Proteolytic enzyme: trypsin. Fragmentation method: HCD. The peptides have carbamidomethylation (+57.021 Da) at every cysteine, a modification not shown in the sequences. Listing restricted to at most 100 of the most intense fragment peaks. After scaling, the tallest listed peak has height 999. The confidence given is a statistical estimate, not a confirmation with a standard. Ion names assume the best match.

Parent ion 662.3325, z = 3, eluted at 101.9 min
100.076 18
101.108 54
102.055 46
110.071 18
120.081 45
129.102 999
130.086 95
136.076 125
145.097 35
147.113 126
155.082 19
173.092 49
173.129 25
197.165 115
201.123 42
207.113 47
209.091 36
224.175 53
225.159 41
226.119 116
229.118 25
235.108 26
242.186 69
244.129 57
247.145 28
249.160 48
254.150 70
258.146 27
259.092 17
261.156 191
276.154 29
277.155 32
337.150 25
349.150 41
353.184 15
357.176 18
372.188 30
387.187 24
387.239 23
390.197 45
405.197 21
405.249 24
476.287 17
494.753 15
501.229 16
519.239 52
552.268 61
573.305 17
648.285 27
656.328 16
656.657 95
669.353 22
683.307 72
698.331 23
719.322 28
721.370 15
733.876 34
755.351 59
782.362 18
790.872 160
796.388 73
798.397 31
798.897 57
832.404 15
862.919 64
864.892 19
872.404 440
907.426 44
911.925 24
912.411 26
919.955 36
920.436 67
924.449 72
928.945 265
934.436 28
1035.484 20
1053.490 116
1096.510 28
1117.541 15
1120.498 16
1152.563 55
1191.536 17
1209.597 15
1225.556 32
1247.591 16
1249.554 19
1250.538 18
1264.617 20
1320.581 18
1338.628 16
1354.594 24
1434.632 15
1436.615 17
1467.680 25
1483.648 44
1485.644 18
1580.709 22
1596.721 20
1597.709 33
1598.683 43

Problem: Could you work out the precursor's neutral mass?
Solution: 1983.976 Da, where the mass equals 3 times (m/z − 1.00728).

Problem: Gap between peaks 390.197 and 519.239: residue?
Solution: Measured gap 129.042 versus residue mass 129.043: a match to glutamate (E).

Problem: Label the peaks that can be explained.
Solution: 147.11 y1; 261.16 y2; 390.20 y3; 519.24 y4; 648.29 y5; 719.32 y6; 832.40 y7; 494.75 y8(2+); 1117.54 y9; 1264.62 y10; 698.33 y11(2+); 755.35 y12(2+); 790.87 y13(2+); 872.40 y14(2+); 928.95 y15(2+); 242.19 b2; 405.25 b3; 476.29 b4; 721.37 b6; 669.35 b11(2+); 733.88 b12(2+); 798.40 b13(2+); 862.92 b14(2+); 129.10 y1-H2O; 130.09 y1-NH3; 244.13 y2-NH3; 372.19 y3-H2O; 501.23 y4-H2O; 1247.59 y10-NH3; 782.36 y13-NH3(2+); 920.44 y15-NH3(2+); 224.18 b2-H2O; 225.16 b2-NH3; 387.24 b3-H2O; 573.31 b5-NH3; 101.11 a1; 656.33 precursor-H2O(3+); 656.66 precursor-NH3(3+); 207.11 int YA-CO; 235.11 int YA; 249.16 int LY-CO; 259.09 int EE; 277.16 int LY; 349.15 int YAN; 102.06 E immonium; 120.08 F immonium; 136.08 Y immonium; 798.90 b13(2+) iso1

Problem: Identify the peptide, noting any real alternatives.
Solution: KLYANMFERLAEEENK
Confidence in the match: high, 99%
Competing matches: nothing close
Probable second peptide in the scan: ATVEQLMFEEK, 2+, precursor 662.83. Ions: 173.09 b2; 276.15 y2; 405.20 y3; 552.27 y4; 683.31 y5; 796.39 y6; 924.45 y7; 1053.49 y8; 1152.56 y9